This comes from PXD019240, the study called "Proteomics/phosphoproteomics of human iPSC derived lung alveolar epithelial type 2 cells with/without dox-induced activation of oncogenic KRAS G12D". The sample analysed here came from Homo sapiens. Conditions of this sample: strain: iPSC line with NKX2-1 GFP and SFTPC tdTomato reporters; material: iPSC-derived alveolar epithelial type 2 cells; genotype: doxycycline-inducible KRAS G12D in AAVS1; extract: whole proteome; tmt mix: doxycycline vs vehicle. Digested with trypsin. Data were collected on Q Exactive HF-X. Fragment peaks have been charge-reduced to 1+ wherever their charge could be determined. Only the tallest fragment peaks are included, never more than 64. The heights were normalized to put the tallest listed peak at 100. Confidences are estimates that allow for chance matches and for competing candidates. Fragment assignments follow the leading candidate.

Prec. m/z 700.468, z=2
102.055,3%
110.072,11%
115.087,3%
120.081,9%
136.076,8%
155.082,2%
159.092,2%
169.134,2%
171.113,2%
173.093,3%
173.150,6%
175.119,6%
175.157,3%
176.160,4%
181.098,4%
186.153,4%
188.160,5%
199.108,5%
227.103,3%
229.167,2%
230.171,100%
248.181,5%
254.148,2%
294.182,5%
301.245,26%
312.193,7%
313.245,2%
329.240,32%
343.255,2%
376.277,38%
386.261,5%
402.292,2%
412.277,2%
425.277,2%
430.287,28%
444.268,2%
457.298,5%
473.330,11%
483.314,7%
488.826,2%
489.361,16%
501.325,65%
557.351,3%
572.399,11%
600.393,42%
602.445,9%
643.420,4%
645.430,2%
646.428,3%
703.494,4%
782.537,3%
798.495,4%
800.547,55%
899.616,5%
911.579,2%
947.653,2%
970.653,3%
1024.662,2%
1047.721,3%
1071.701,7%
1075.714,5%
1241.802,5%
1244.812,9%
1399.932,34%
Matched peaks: 376.277 -> y1 +K[TMT6plex], 489.361 -> y2 +L, 602.445 -> y3 +L, 703.494 -> y4 +T, 800.547 -> y5 +P, 899.616 -> y6 +V, 970.653 -> y7 +A, 1071.701 -> y8 +T, 329.240 -> b1 +[TMT6plex]-V, 430.287 -> b2 +T, 501.325 -> b3 +A, 600.393 -> b4 +V, 798.495 -> b6 +PT, 911.579 -> b7 +L, 1024.662 -> b8 +L, 782.537 -> y5-H2O, 412.277 -> b2-H2O, 483.314 -> b3-H2O, 301.245 -> a1, 402.292 -> a2, 473.330 -> a3, 572.399 -> a4, 1399.932 -> prec, 155.082 -> int TA-H2O, 171.113 -> int AV, 173.093 -> int TA, 181.098 -> int PT-H2O, 199.108 -> int PT, 294.182 -> int PTL-H2O, 312.193 -> int PTL, 425.277 -> int PTLL, 230.171 -> whole tag
Best candidate: [TMT6plex]-VTAVPTLLK[TMT6plex] (confidence 99%)
Mods: a TMT 6/10/11-plex tag on the N-terminus and a TMT 6/10/11-plex tag on K9; Share of listed intensity explained: 80%; Bonds covered: 8 of 8; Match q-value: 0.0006; Neutral mass: 1398.921 Da; Residues the ladder does not order: none